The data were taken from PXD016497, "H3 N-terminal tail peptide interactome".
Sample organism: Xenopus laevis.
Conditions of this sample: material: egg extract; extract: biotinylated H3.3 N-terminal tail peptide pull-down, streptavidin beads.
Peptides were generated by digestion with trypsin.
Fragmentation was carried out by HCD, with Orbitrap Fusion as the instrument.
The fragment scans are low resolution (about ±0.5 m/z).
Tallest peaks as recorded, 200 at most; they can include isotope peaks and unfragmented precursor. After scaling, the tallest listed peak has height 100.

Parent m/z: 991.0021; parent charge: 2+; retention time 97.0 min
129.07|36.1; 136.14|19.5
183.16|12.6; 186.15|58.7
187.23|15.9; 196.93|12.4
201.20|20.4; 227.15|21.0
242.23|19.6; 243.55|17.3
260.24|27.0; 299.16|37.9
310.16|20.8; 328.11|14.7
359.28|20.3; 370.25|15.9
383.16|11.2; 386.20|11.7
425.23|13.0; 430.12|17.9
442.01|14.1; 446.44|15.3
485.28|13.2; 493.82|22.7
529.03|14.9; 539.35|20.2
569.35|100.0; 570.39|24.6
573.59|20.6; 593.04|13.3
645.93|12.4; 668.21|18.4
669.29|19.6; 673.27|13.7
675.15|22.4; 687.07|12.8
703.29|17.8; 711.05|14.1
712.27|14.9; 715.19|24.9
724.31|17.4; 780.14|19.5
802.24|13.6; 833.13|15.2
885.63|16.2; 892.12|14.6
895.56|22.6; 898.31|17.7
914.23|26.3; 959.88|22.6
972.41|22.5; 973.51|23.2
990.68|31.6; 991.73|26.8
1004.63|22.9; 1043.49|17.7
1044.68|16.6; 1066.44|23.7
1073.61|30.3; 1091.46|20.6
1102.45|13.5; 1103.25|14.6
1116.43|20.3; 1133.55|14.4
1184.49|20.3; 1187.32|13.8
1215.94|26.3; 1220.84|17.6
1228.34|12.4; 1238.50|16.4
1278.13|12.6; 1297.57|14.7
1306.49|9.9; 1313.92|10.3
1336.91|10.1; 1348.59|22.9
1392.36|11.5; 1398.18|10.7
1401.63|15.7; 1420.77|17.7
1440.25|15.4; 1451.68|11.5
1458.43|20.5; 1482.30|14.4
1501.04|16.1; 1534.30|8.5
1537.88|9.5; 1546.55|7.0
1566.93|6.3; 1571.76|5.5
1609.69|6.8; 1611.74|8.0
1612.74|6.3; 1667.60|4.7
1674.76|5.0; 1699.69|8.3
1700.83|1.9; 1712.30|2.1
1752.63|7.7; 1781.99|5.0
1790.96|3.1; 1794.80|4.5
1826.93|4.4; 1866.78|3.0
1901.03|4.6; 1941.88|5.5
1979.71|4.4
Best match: ANIAFEDM(+15.99)FEEVPIVIK, probability 0.99
Mods: oxidation on M8
Formula: C91H141N19O28S
Precursor error: -0.9 ppm
Protein: Eukaryotic translation initiation factor 3 subunit H (EIF3H, A0A974CPR7)
Organism: Xenopus laevis
Order not fixed by the main ion series: A1-N2, F5-M8, F9-E10, E11-V12, P13-I14, I16-K17
Explained peaks: [(129.07, "y1-H2O"), (186.15, "b2"), (242.23, "y2-H2O"), (260.24, "y2"), (299.16, "b3"), (359.28, "y3"), (370.25, "b4"), (569.35, "y5"), (570.39, "y5 isotope"), (1073.61, "y9"), (1184.49, "b10"), (1611.74, "y13"), (1612.74, "y13 isotope")]